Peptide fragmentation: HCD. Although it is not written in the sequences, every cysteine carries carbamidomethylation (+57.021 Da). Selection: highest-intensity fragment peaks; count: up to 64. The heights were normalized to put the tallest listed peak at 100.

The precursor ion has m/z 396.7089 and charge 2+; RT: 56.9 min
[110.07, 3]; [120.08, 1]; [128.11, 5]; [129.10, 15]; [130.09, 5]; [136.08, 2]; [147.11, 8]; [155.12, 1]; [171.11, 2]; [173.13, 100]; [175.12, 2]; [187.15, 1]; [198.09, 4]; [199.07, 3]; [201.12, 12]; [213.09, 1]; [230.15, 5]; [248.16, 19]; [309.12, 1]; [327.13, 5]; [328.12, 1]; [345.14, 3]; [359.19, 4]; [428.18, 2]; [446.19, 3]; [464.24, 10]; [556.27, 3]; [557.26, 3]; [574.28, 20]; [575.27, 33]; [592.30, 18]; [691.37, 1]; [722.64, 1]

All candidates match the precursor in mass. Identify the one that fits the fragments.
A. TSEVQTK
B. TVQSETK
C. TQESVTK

It is B, TVQSETK. Matched b and y ions by option: 3 for A, 6 for B and 4 for C.

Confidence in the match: almost certain, 99%
Marked peaks:
mz,ion
173.13,a2
575.27,y5-NH3
574.28,y5-H2O
248.16,y2
592.30,y5
129.10,y1-H2O
201.12,b2
464.24,y4
147.11,y1
130.09,y1-NH3
230.15,y2-H2O
327.13,int. QSE-H2O
359.19,y3-H2O
446.19,int. QSET
345.14,int. QSE
691.37,y6